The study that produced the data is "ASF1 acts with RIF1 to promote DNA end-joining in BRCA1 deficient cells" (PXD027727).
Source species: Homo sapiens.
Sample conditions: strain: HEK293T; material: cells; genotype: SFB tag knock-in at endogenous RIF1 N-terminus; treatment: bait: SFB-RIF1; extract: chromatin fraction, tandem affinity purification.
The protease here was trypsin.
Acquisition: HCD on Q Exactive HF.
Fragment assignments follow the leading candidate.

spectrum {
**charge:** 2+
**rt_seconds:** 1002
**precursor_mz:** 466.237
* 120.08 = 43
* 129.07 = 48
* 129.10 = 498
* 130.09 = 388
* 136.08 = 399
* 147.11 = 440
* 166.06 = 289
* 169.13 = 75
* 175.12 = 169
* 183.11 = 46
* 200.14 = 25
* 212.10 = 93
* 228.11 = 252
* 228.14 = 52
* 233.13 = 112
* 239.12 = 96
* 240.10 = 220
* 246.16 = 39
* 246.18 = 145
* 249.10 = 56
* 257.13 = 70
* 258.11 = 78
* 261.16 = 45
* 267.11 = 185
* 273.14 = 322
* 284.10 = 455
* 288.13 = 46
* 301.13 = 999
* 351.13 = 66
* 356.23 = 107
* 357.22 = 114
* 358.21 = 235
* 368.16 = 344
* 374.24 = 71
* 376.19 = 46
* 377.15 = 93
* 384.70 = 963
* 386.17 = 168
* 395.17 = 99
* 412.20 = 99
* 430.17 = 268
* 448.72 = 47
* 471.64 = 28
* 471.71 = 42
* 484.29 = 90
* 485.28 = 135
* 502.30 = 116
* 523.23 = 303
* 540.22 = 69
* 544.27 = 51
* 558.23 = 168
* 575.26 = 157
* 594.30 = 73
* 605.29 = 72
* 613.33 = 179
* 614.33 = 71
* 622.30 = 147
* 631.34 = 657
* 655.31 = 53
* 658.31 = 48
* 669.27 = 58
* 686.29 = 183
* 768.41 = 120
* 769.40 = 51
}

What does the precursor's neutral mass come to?
930.459 Da, from (m/z − 1.00728) × 2.

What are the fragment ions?
mz,ion
301.13,b2
384.70,y6^2
631.34,y5
129.10,y1-18
147.11,y1
136.08,imm(Y)
130.09,y1-17
368.16,internal EQQ-18
273.14,a2
523.23,internal HEQQ
430.17,b3
240.10,internal EQ-18
267.11,internal HE
686.29,b5
613.33,y5-18
558.23,b4
386.17,internal EQQ
246.18,y2
768.41,y6
502.30,y4
357.22,y3-17
356.23,y3-18
395.17,internal HEQ
239.12,internal HE-28
484.29,y4-18
258.11,internal EQ
374.24,y3
257.13,internal QQ
540.22,b4-18
669.27,b5-17
249.10,internal HE-18
228.14,internal QV
376.19,y6-17^2
200.14,internal QV-28

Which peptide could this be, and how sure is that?
YHEQQVK
Certainty: 99%
Alternatives: none in contention

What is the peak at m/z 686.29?
You are looking at b5 at m/z 686.29, which corresponds to the first 5 residues (YHEQQ), charge 1+.

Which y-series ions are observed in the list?
y1, y2, y3, y4, y5 and y6.

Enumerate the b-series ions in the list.
b2, b3, b4 and b5.